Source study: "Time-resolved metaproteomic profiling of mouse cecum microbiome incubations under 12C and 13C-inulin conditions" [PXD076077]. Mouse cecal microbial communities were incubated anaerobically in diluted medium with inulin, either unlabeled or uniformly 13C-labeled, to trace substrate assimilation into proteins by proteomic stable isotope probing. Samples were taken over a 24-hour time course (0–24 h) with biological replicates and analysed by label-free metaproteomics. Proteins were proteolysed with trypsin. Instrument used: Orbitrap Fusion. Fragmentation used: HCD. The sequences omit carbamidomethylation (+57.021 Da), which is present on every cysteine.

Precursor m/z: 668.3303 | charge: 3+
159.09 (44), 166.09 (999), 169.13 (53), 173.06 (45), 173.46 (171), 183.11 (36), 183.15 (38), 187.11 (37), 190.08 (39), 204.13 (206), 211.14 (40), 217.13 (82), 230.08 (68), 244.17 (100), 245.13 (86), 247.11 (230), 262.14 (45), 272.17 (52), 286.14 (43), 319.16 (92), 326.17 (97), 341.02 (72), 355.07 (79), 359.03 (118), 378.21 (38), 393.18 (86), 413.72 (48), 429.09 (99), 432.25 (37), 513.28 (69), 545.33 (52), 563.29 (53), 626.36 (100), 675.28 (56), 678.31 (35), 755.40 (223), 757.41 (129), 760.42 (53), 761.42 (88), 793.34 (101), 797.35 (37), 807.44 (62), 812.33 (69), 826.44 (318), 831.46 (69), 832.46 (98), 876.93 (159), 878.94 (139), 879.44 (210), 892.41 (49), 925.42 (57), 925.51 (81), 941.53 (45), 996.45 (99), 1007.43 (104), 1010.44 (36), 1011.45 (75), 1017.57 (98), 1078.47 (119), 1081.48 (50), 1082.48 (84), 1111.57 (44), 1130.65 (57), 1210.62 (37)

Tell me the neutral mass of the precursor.
In daltons, 2001.969, from (m/z − 1.00728) × 3.

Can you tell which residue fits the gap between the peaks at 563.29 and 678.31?
For a gap of 115.02, the match is aspartate (D), with residue mass 115.03.

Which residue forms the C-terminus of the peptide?
Lysine, i.e. K.

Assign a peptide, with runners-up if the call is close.
1. RNELIEAVADVDDGIMDK [firm]

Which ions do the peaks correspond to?
mz,ion
826.44,b7
755.40,b6
1078.47,y10
1007.43,y9
793.34,y7
626.36,b5
393.18,y3
925.51,b8
513.28,b4
563.29,y5
892.41,y8
413.72,b7++
262.14,y2
1111.57,b10
286.14,internal VAD
378.21,b6++
678.31,y6
Likely also present: VM[Oxidation]PFWEDHIAPDLLDGK [z=3] - y2 204.13, b2 247.11, y3 319.16, y4 432.25, y5 545.33, y7 757.41, y9 941.53